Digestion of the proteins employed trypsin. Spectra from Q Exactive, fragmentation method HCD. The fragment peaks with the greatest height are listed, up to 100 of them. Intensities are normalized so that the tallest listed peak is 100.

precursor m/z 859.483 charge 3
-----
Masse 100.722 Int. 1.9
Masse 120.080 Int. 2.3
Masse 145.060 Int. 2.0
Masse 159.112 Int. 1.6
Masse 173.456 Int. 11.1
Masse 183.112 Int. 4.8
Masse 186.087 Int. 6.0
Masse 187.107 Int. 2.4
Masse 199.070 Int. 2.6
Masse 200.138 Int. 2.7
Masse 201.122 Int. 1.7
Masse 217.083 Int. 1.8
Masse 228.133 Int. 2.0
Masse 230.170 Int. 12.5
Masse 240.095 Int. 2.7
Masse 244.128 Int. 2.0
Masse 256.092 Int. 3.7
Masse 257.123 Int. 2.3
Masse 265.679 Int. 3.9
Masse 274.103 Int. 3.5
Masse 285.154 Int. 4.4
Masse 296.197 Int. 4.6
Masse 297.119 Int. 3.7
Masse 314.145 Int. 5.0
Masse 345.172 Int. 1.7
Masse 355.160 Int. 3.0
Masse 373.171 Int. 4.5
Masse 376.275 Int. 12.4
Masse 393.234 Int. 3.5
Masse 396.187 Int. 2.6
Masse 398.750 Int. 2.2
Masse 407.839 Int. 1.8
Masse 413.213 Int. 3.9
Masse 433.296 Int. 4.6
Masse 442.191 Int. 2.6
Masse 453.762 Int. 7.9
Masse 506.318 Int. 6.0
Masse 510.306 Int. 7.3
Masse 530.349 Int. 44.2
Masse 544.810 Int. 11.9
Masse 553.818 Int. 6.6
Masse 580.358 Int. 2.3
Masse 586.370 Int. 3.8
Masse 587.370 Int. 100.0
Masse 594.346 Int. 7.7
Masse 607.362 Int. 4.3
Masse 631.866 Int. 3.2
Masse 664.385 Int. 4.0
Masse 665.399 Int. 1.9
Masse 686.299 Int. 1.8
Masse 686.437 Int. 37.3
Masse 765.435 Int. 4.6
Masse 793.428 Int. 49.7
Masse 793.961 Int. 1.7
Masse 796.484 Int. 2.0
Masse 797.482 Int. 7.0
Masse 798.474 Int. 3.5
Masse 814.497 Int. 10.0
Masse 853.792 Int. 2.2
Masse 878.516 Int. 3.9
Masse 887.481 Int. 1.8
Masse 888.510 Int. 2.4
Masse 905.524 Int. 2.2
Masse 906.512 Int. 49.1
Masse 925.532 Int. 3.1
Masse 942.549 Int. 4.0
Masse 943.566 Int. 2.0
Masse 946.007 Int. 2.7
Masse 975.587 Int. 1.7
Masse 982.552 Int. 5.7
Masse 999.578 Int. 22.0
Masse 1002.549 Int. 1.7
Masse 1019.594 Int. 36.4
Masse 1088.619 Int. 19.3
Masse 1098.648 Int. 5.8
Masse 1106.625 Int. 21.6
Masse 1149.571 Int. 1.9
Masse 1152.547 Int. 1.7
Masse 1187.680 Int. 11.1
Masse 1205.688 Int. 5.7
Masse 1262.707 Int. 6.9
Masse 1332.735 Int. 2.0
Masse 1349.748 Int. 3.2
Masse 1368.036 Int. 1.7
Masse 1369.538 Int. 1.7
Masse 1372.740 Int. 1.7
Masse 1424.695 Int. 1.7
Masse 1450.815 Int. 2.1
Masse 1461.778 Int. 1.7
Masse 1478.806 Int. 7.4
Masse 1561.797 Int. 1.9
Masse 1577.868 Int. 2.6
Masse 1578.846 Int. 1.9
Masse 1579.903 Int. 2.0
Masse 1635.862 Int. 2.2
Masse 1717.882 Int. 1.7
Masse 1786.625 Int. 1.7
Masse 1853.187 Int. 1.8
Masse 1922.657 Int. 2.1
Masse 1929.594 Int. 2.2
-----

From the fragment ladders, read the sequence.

For the precursor at m/z 859.483 in charge state 3+, the neutral mass is 2575.427 Da.

y ladder, starting at 19.018 for water plus a proton, read from the C-terminus:
y1 376.275: +357.257 = K(+229.16)
y2 433.296: +57.021 = G
y3 530.349: +97.053 = P
y4 587.370: +57.021 = G
y5 686.437: +99.067 = V
y6 814.497: +128.060 = Q
y7 942.549: +128.052 = Q
y8 999.578: +57.029 = G
y9 1098.648: +99.070 = V
What remains between the final y ion and the whole peptide (MH+)? 1477.79 = a gap, left open

The b series goes from the N-terminus, and its starting value is a proton (1.007):
b1 393.234: +392.227 = Y with the terminal +229.16
b2 506.318: +113.084 = L/I
b3 607.362: +101.044 = T
b4 664.385: +57.023 = G
b5 793.428: +129.043 = E
b6 906.512: +113.084 = L/I
b7 1019.594: +113.082 = L/I
b8 1106.625: +87.031 = S
b9 1205.688: +99.063 = V
b10 1262.707: +57.019 = G
b11 1349.748: +87.041 = S
b12 1478.806: +129.058 = E
b13 1577.868: +99.062 = V

The peptide assignment is [+229.1629]-YLTGEIISVGSEVGQQVGPGK[+229.1629], for which the calculated mass is 2575.426 Da. The mass differences alone cannot distinguish L from I.

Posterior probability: 99%
Marked peaks:
m/z 587.370: y4+
m/z 793.428: b5+
m/z 906.512: b6+
m/z 530.349: y3+
m/z 686.437: y5+
m/z 1019.594: b7+
m/z 999.578: y8+
m/z 1106.625: b8+
m/z 1088.619: b8-H2O+
m/z 230.170: intact tag
m/z 376.275: y1+
m/z 1187.680: b9-H2O+
m/z 814.497: y6+
m/z 1478.806: b12+
m/z 1262.707: b10+
m/z 506.318: b2+
m/z 186.087: internal GQ
m/z 1098.648: y9+
m/z 1205.688: b9+
m/z 982.552: y8-NH3+
m/z 314.145: internal GQQ
m/z 183.112: internal IS-H2O
m/z 433.296: y2+
m/z 765.435: a5+
m/z 373.171: internal VGSE
m/z 285.154: internal VGQ
m/z 607.362: b3+
m/z 942.549: y7+
m/z 664.385: b4+
m/z 413.213: internal VGQQ
m/z 265.679: y3++
m/z 878.516: a6+
m/z 256.092: internal GSE-H2O
m/z 274.103: internal GSE
m/z 393.234: b1+
m/z 1349.748: b11+
m/z 925.532: y7-NH3+
m/z 200.138: internal QV-CO
m/z 1577.868: b13+
m/z 199.070: internal SE-H2O
m/z 187.107: internal SV
m/z 888.510: b6-H2O+
m/z 257.123: internal QQ
m/z 145.060: internal GS
m/z 228.133: internal QV
m/z 244.128: internal SVG
m/z 217.083: internal SE
m/z 201.122: internal IS
m/z 159.112: internal SV-CO